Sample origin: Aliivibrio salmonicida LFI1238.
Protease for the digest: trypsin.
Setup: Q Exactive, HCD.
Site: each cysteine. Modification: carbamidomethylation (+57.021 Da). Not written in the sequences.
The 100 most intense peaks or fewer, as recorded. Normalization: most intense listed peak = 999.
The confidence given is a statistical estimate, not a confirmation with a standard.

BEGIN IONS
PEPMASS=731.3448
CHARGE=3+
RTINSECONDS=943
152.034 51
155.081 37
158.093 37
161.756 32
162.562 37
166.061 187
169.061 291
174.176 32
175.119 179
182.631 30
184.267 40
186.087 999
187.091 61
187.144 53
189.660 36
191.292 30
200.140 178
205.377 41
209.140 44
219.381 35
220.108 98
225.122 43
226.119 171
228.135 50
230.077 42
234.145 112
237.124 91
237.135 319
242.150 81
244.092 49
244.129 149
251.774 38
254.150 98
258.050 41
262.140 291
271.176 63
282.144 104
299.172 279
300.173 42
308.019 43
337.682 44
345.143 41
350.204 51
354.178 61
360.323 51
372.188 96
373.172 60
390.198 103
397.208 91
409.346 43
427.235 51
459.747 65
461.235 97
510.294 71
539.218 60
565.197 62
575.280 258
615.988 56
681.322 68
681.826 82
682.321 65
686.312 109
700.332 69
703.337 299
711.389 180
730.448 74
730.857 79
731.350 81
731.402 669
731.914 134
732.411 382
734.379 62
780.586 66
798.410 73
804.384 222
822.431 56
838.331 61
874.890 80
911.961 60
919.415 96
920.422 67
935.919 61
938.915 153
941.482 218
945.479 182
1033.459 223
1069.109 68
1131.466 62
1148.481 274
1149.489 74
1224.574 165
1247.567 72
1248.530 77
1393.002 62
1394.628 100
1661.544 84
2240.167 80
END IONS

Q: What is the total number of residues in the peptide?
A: Length: 19 residues.

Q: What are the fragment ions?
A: y2 at 262.140 | y3 at 390.198 | y4 at 461.235 | y5 at 575.280 | y6 at 703.337 | y7 at 804.384 | y8 at 919.415 | y9 at 1033.459 | y10 at 1148.481 | y12 at 1394.628 | b2 at 186.087 | b3 at 299.172 | b4 at 427.235 | b7 at 798.410 | b8 at 945.479 | y2-H2O at 244.129 | y3-H2O at 372.188 | y3-NH3 at 373.172 | y6-NH3 at 686.312 | y10-NH3 at 1131.466 | y15-NH3 2+ at 874.890 | y16-NH3 2+ at 938.915 | b2-NH3 at 169.061 | b3-NH3 at 282.144 | a2 at 158.093 | a3 at 271.176 | precursor 3+ at 731.350 | internal NL-CO at 200.140 | internal NL at 228.135 | internal DN at 230.077 | internal LQ at 242.150 | internal QD at 244.092 | internal DTQ at 345.143 | b2 iso1 at 187.091 | b3 iso1 at 300.173 | y8 iso1 at 920.422 | y10 iso1 at 1149.489

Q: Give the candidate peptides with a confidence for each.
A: ANLQQDKFVDNDTQNAQDK
Posterior probability: 0.99

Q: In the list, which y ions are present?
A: y2, y3, y4, y5, y6, y7, y8, y9, y10 and y12.

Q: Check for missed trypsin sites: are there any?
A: 1 altogether: after K7.